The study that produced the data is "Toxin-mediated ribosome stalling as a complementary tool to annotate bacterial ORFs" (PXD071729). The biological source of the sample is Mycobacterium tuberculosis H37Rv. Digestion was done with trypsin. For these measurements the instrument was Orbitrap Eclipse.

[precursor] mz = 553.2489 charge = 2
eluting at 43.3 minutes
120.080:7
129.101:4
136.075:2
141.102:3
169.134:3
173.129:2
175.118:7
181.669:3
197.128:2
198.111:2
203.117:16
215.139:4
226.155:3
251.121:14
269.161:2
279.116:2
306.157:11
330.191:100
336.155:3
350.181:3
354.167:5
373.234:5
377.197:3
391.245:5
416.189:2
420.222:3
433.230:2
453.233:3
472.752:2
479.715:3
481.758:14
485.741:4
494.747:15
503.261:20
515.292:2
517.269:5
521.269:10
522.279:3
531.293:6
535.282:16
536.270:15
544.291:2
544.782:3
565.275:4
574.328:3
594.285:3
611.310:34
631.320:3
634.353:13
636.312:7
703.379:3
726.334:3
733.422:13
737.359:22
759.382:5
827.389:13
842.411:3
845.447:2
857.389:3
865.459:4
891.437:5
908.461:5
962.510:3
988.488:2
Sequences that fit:
#1 FMTDPHAMR: almost certain
Mods: none
Elemental formula: C47H72N14O13S2
Backbone bonds with an ion: 7 of 8
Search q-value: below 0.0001
Measured neutral mass: 1104.483 Da
Order taken from the database: P5-H6
Assigned peaks: 611.310 is y5+ | 251.121 is a2+ | 827.389 is y7+ | 306.157 is y2+ | 175.118 is y1+ | 120.080 is imm(F) | 479.715 is y8++ | 726.334 is y6+ | 594.285 is y5-NH3+ | 377.197 is y3+ | 279.116 is b2+